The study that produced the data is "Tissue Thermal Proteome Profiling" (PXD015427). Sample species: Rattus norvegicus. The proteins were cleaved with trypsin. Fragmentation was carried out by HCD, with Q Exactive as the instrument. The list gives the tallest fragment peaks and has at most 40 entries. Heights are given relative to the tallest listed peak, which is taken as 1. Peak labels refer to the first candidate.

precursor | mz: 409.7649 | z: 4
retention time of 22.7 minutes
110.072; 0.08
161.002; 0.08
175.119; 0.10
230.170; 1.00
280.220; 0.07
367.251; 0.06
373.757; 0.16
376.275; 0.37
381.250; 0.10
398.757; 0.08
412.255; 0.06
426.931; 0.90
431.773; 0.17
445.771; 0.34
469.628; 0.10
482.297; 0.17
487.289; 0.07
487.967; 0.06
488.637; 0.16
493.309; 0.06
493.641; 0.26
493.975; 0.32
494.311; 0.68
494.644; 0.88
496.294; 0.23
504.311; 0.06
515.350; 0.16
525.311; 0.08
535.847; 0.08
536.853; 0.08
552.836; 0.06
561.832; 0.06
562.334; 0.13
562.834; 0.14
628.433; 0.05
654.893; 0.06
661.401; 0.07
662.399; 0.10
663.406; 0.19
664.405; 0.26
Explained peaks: y1 376.275; y4++ 373.757; y7++ 525.311; b3++ 381.250; b4++ 445.771; b5++ 496.294; b6++ 552.836; y2-NH3 515.350; y3-NH3 628.433; b5-H2O++ 487.289; whole tag 230.170
Putative peptide: [TMT6plex]-K[TMT6plex]SSETLRK[TMT6plex] (99%)
Source protein: 2',3'-cyclic-nucleotide 3'-phosphodiesterase (Cnp, P13233); Position in protein: 196-203; Species: Rattus norvegicus; Observed mass: 1635.030 Da; Order not shown by the fragments: none